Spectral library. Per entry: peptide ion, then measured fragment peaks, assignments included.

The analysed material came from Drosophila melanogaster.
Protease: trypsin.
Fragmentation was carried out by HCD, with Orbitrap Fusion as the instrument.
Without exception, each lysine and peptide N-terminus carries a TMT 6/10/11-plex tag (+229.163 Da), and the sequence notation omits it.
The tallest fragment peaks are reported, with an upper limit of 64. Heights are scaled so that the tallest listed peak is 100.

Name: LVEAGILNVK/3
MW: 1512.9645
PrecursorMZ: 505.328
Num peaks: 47
143.118 2
183.112 2
186.123 4
211.107 1
228.133 6 internal-LN
230.169 21 intact tag
248.180 1
278.169 2
282.180 1
286.185 1
315.258 5 a1
321.704 2
329.237 1
331.253 2
343.253 14 b1
359.248 1 y1-17
376.274 59 y1
414.326 2 a2
442.321 13 b2
443.280 5
475.342 24 y2
485.327 3
543.368 3 a3
546.325 2
571.363 26 b3
574.319 4
589.385 39 y3
600.353 5
614.405 3 a4
642.400 18 b4
652.456 1
671.427 3 a5
681.411 1 b5-18
682.415 2
685.442 7 y4-17
698.417 1
699.421 100 b5
702.468 10 y4
713.438 2
722.285 1
740.296 1
784.511 11 a6
812.505 29 b6
925.590 3 b7
926.592 3 y7-17
1039.632 1 b8
1040.634 2
Match probability: 99%

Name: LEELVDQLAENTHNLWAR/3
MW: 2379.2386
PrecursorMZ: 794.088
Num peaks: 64
120.081 3
133.061 7
159.092 4 imm. W
175.119 13 y1
201.087 3 internal-AE
215.102 9 internal-VD
216.098 3 internal-NT
226.082 4
230.170 21 intact tag
239.114 3 internal-TH
244.093 16 internal-DQ
246.156 9 y2
252.109 5 internal-HN
312.155 4
315.259 5 a1
343.161 3 internal-VDQ
343.254 11 b1
357.715 3
376.275 10
398.714 5 y6(2+)
407.249 8
414.291 3
415.209 3 y3-17
432.234 12 y3
449.237 3 y7(2+)
472.296 15 b2
545.319 12 y4
573.344 7 a3
585.334 3
587.324 3
601.339 64 b3
642.334 3 y5-17
659.362 26 y5
667.280 3
686.428 10 a4
696.413 3 b4-18
713.418 3
714.423 100 b4
734.392 4
779.393 2 y6-17
780.363 3
785.498 3 a5
796.421 23 y6
813.491 43 b5
847.478 3
897.469 15 y7
928.518 65 b6
945.546 9
994.485 4 y8-17
1011.511 23 y8
1028.582 7 a7
1056.576 38 b7
1122.543 4 y9-18
1123.536 5 y9-17
1140.553 21 y9
1169.660 7 b8
1194.567 7 y10-17
1211.590 31 y10
1212.593 32 y10 13C
1240.697 3 b9
1241.699 4 b9 13C
1324.674 6 y11
1325.676 8 y11 13C
1568.760 3
Match probability: 99%